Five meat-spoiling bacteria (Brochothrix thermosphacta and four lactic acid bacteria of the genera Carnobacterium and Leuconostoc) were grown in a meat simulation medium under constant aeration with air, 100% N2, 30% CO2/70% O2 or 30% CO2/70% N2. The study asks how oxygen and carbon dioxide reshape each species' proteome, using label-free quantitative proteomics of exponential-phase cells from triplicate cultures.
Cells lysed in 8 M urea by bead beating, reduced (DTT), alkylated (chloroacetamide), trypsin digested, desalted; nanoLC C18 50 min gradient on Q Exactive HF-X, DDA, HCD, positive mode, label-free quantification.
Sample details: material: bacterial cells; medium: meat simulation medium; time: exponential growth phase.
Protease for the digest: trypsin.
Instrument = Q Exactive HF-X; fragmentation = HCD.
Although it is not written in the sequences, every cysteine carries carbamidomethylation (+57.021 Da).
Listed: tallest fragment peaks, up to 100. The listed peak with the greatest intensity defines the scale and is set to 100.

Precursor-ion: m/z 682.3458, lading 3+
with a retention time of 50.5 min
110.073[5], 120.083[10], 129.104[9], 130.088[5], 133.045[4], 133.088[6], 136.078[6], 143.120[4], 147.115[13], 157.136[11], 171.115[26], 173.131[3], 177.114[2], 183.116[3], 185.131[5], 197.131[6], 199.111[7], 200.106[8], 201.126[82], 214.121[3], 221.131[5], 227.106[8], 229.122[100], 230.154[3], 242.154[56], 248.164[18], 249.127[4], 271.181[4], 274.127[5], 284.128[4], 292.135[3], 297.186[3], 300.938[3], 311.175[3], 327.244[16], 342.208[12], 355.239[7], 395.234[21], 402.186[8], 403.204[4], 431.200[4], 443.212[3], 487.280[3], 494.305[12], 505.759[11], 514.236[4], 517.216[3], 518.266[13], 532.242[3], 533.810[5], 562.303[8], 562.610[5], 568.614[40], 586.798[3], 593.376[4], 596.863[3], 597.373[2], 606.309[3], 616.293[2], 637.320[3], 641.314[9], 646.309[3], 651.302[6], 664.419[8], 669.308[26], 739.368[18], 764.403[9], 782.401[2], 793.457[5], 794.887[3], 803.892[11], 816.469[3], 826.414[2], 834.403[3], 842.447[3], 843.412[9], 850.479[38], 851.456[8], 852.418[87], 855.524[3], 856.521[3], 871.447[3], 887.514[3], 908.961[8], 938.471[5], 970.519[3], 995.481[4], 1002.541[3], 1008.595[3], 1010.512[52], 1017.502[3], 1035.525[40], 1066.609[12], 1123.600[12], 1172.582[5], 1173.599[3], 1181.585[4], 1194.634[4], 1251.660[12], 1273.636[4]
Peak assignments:
y1 +K: 147.115
y2 +T: 248.164
y3 +F: 395.234
y7: 764.403
y9 +SS: 938.471
y10 +P: 1035.525
y10^2: 518.266
y11 +H: 1172.582
y11^2: 586.798
y12 +T: 1273.636
y12^2: 637.320
y14^2 +GF: 739.368
y15^2 +E: 803.892
y16^2 +P: 852.418
y16^3: 568.614
y17^2 +L: 908.961
y17^3: 606.309
b2 +DL: 229.122
b3 +L: 342.208
b9: 1010.512
b9^2: 505.759
b12^2 +PSS: 641.314
y1-18: 129.104
y1-17: 130.088
y2-18: 230.154
y15-18^2: 794.887
y16-18^2: 843.412
a2: 201.126
int(PE-28): 199.111
int(FT-28): 221.131
int(PE): 227.106
int(FT): 249.127
int(PEG): 284.128
int(PEGF): 431.200
int(GFTH): 443.212
int(PEGFTH): 669.308
imm(H): 110.073
imm(F): 120.083
Peptide call: DLLPEGFTHPSSPNGTFTK
Confidence in the match: 99%
Modified residues: none | Calculated mass: 2043.9902 Da | Share of listed intensity explained: 62% | Precursor neutral mass: 2044.016 Da
Probable second peptide in the scan: IGALCGEAVVFTK, charge 2, m/z 682.88; its peaks: b2 171.115, b3 242.154, b4 355.239, y4 494.305, y5 593.376, y7 793.457, y8 850.479, b9 871.447, b10 970.519, y10 1123.600, y11 1194.634, y12 1251.660